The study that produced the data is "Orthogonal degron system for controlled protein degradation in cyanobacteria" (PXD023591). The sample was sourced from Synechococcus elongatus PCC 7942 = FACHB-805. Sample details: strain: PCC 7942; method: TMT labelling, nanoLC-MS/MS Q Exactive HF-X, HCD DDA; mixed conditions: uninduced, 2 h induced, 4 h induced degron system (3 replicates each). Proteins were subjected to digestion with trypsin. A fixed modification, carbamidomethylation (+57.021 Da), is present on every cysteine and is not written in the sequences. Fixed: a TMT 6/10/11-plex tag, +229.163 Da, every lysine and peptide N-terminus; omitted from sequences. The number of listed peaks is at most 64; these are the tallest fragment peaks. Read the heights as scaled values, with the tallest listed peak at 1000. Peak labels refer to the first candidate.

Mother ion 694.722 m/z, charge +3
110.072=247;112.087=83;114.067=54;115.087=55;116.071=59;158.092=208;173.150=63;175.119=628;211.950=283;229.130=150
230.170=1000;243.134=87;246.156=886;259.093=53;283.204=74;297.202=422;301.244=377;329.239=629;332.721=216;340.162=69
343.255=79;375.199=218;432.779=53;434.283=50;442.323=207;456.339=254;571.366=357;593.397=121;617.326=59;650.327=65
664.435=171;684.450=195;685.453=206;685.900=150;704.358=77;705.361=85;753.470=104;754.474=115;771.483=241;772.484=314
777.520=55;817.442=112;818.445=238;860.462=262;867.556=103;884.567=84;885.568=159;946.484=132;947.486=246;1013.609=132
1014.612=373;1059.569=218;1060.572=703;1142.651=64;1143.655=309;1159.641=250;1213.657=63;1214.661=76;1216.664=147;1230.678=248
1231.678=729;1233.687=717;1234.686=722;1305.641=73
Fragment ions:
* 175.119 = y1
* 650.327 = y5
* 860.462 = y7
* 1305.641 = y11
* 343.255 = b1
* 456.339 = b2
* 593.397 = b3
* 297.202 = b3++
* 664.435 = b4
* 332.721 = b4++
* 777.520 = b5
* 432.779 = b6++
* 158.092 = y1-NH3
* 110.072 = H immonium
* 112.087 = R-NH3 immonium
* 230.170 = intact tag
Hits:
1. LLHAISEQTPIQEAFR (prob. 98%)
Chemical formula: C91[13C]4H153N24[15N]O27
Calculated monoisotopic mass: 2081.1472 Da
From protein: Cell division protein FtsZ (ftsZ, O85785)
Location: 195-210
Precursor neutral mass: 2081.144 Da